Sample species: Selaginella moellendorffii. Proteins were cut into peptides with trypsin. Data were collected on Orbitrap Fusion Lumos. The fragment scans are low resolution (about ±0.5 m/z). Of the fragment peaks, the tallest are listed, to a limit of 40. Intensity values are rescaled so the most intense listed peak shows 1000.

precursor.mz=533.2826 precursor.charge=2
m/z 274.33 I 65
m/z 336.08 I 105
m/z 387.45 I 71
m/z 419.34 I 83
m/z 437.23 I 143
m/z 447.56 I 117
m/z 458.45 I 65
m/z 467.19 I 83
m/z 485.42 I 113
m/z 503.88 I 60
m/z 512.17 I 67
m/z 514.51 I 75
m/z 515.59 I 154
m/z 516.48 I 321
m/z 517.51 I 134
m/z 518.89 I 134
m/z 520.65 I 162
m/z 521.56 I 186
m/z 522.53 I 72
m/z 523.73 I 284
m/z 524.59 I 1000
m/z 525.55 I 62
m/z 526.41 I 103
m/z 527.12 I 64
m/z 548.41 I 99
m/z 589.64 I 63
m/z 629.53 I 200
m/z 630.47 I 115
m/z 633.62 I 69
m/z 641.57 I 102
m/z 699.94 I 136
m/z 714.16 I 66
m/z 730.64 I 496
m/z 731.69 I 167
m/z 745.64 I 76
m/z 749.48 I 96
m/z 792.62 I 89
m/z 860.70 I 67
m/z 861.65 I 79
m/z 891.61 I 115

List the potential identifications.
DGYTIELVR [99%]

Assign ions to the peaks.
274.33 is y2 | 387.45 is y3 | 419.34 is b4-H2O | 437.23 is b4 | 447.56 is y7^2 | 516.48 is y4 | 517.51 is y4 iso1 | 524.59 is precursor-H2O^2 | 629.53 is y5 | 730.64 is y6 | 731.69 is y6 iso1 | 792.62 is b7 | 891.61 is b8

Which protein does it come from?
Pyoverdine/dityrosine biosynthesis protein (SELMODRAFT_143086, D8R0T2), residues 365 to 373.

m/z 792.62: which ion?
What appears at m/z 792.62 is b7, namely the first 7 residues (DGYTIEL), charge 1+.

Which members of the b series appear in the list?
b4, b7 and b8.